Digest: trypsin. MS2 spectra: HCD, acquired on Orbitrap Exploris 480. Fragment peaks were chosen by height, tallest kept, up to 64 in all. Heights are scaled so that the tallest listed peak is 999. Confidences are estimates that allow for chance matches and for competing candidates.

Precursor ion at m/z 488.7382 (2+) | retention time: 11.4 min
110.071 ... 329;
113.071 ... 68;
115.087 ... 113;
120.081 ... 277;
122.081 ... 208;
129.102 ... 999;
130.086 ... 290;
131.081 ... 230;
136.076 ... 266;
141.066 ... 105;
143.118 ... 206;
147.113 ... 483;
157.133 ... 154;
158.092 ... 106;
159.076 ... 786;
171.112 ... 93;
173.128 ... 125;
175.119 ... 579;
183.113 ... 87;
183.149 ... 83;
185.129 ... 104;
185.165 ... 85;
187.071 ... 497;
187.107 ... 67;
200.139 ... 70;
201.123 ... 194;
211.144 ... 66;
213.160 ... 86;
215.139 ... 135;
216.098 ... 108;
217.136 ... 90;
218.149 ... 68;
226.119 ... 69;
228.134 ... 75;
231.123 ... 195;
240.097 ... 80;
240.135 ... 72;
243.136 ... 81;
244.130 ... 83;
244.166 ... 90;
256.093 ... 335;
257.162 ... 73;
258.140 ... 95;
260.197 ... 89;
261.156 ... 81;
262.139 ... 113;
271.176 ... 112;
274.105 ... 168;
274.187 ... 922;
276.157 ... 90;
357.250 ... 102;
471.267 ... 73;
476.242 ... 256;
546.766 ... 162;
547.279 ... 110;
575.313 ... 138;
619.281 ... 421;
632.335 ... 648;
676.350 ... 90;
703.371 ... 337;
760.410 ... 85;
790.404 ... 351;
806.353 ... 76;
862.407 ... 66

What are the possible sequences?
DASAGVSDVR
Match confidence: 99%

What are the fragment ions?
y1 +R = 175.119; y2 +V = 274.187; y4 +SD = 476.242; y5 +V = 575.313; y6 +G = 632.335; y7 +A = 703.371; y8 +S = 790.404; b2 +DA = 187.071; b3 +S = 274.105; y1-17 = 158.092; y2-17 = 257.162; b3-18 = 256.093; a2 = 159.076; int. VS = 187.107; int. SAG = 216.098; int. GVS-18 = 226.119; int. AGV = 228.134; int. GVS = 244.130